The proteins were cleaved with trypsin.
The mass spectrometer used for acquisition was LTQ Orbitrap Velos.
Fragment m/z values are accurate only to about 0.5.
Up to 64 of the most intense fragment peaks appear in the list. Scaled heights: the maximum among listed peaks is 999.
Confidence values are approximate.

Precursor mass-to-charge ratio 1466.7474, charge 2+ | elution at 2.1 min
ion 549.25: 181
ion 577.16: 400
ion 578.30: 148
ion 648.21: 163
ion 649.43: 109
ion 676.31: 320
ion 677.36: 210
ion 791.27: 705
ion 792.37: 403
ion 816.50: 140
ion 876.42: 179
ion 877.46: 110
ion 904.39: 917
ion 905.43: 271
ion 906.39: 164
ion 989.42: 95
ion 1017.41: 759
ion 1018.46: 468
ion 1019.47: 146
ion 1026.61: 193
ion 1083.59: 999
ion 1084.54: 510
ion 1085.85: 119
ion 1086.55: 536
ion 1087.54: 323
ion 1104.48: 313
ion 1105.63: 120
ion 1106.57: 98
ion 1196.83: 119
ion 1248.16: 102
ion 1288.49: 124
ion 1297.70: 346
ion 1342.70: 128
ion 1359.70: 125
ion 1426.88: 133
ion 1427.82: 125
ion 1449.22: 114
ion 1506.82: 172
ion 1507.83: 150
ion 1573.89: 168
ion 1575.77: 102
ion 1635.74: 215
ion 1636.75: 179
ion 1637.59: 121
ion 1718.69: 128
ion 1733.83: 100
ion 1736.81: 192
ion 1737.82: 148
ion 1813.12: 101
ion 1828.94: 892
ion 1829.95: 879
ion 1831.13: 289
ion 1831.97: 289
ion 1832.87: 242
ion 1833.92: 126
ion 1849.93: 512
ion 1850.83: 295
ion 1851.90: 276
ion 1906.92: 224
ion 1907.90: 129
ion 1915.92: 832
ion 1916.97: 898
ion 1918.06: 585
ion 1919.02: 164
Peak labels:
816.50  y(7)
1026.61  y(9)
1083.59  y(10)
1297.70  y(12)
1426.88  y(13)
1573.89  y(14)
1828.94  y(17)
1915.92  y(18)
577.16  b(5)
676.31  b(6)
791.27  b(7)
904.39  b(8)
1017.41  b(9)
1104.48  b(10)
1288.49  b(12)
1359.70  b(13)
1635.74  b(15)
1736.81  b(16)
1849.93  b(17)
1906.92  b(18)
1086.55  b(10)-H2O
1718.69  b(16)-H2O
549.25  a(5)
648.21  a(6)
876.42  a(8)
989.42  a(9)
578.30  b(5) isotope
792.37  b(7) isotope
905.43  b(8) isotope
1018.46  b(9) isotope
1084.54  y(10) isotope
1087.54  b(10)-H2O isotope
1105.63  b(10) isotope
1427.82  y(13) isotope
1636.75  b(15) isotope
1737.82  b(16) isotope
1829.95  y(17) isotope
1850.83  b(17) isotope
1907.90  b(18) isotope
1916.97  y(18) isotope
Possible peptides: {"(-17.03)-QPC(+57.02)AHVDIISPSAFETIGPIISELINK": 0.99}
Elemental formula: C132H210N32O41S; Monoisotopic mass: 2931.5052 Da; Backbone bonds with an ion: 14 of 26; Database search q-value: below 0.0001; Measured neutral mass: 2931.480 Da